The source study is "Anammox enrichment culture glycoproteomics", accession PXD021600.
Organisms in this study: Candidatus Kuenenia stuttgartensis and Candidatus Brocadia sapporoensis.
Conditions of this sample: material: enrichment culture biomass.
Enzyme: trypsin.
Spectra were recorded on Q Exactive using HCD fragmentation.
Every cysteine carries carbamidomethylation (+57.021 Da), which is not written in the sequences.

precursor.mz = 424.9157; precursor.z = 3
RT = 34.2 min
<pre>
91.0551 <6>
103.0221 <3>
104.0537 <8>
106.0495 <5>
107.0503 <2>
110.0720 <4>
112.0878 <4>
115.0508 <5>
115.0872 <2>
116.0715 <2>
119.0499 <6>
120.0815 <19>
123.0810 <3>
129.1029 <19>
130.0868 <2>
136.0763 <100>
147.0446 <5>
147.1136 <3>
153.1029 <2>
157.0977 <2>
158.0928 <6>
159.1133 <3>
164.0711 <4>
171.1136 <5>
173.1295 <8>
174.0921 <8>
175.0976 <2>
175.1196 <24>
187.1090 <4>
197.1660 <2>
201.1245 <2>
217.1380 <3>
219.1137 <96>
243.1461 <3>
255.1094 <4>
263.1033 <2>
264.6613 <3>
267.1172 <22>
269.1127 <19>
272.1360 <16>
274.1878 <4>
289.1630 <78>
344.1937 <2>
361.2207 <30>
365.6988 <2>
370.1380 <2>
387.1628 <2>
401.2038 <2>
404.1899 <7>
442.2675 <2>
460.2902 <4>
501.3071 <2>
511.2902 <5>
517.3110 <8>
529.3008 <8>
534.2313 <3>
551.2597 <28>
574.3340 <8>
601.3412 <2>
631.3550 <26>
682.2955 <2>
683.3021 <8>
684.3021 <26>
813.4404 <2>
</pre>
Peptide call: KLAESIGGGVSVR, 99%
PTMs: none
Molecular formula: C54H97N17O18
Mass error: +4.3 ppm
Cleavages seen: 9 of 12
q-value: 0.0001
Source protein: Flagellar motor rotation protein MotB (MotB, Q1PZJ0)
Protein positions: 72-84
Neutral mass: 1271.725 Da
Annotated peaks: 361.2207 (y3), 631.3550 (y7), 175.1196 (y1), 529.3008 (b5), 517.3110 (y5), 574.3340 (y6), 158.0928 (y1-NH3), 511.2902 (b5-H2O), 460.2902 (y4), 274.1878 (y2), 112.0878 (Imm-R-NH3), 344.1937 (y3-NH3), 501.3071 (a5), 442.2675 (b4)